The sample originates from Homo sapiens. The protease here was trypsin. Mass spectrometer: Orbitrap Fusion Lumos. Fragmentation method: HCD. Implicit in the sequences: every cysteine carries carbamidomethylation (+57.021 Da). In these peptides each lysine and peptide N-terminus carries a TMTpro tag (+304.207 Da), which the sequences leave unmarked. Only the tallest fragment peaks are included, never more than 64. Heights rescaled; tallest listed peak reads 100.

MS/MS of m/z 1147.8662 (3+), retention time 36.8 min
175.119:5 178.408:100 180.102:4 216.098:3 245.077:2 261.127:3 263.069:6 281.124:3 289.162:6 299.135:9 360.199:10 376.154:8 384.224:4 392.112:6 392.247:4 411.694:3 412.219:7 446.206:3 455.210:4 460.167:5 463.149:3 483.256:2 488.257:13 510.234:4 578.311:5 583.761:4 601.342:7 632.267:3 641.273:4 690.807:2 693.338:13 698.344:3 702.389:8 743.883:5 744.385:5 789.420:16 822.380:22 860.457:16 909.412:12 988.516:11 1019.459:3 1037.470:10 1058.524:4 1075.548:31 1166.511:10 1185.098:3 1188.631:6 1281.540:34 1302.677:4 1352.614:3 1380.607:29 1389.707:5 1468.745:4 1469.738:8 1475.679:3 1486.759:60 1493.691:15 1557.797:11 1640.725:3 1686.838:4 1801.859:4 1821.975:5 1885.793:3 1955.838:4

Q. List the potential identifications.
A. SGEDESQEDVLM(ox)DEAPSNLSQASTLQANR
Estimated probability: 0.99

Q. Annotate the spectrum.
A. 175.119 -> y1 | 216.098 -> int SQ | 245.077 -> int ED | 261.127 -> int LM(ox) | 263.069 -> int M(ox)D | 281.124 -> int PSN-H2O | 289.162 -> y2 | 299.135 -> int PSN | 360.199 -> y3 | 376.154 -> int LM(ox)D | 392.112 -> int M(ox)DE | 392.247 -> b1 | 412.219 -> int PSNL | 460.167 -> int DESQ | 463.149 -> int M(ox)DEA | 488.257 -> y4 | 578.311 -> b3 | 601.342 -> y5 | 693.338 -> b4 | 702.389 -> y6 | 743.883 -> y14++ | 744.385 -> y14++ M+1 | 789.420 -> y7 | 822.380 -> b5 | 860.457 -> y8 | 909.412 -> b6 | 988.516 -> y9 | 1019.459 -> b7-H2O | 1037.470 -> b7 | 1058.524 -> y10-NH3 | 1075.548 -> y10 | 1166.511 -> b8 | 1188.631 -> y11 | 1281.540 -> b9 | 1302.677 -> y12 | 1352.614 -> a10 | 1380.607 -> b10 | 1389.707 -> y13 | 1468.745 -> y14-H2O | 1469.738 -> y14-NH3 | 1475.679 -> b11-H2O | 1486.759 -> y14 | 1493.691 -> b11 | 1557.797 -> y15 | 1640.725 -> b12 | 1686.838 -> y16 | 1801.859 -> y17 | 1955.838 -> b15

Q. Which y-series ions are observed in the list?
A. y1, y2, y3, y4, y5, y6, y7, y8, y9, y10, y11, y12, y13, y14, y15, y16 and y17.